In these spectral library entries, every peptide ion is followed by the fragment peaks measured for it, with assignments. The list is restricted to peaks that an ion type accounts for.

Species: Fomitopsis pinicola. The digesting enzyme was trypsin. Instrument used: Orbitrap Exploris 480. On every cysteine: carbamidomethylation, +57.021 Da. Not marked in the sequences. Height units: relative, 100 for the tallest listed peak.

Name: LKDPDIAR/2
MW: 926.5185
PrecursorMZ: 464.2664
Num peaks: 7
175.118 33 y1
242.187 12 b2
357.213 8 b3
359.238 20 y3
407.724 9 y7(2+)
571.321 100 y5
686.347 46 y6
Posterior probability: 98%

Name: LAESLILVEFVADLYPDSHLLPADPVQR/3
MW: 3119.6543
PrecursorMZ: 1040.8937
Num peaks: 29
120.081 6 F immonium
136.076 6 Y immonium
157.134 7 a2
175.119 11 y1
185.128 17 b2
296.197 9 internal SLI-H2O
314.170 7 b3
314.209 7 internal SLI
383.190 13 b4-H2O
401.204 11 b4
486.293 13 a5
496.275 14 b5-H2O
499.299 100 y4
514.287 20 b5
609.361 7 b6-H2O
627.370 17 b6
663.344 9 internal PDSHLL
722.882 15 y13(2+)
782.415 64 y7
804.413 9 y14(2+)
895.504 22 y8
1008.587 9 y9
1077.058 7 y19(2+)
1141.575 7 y20(2+)
1191.108 7 y21(2+)
1232.683 10 y11
1247.652 6 y22(2+)
1444.756 52 y13
1607.827 14 y14
Posterior probability: 99%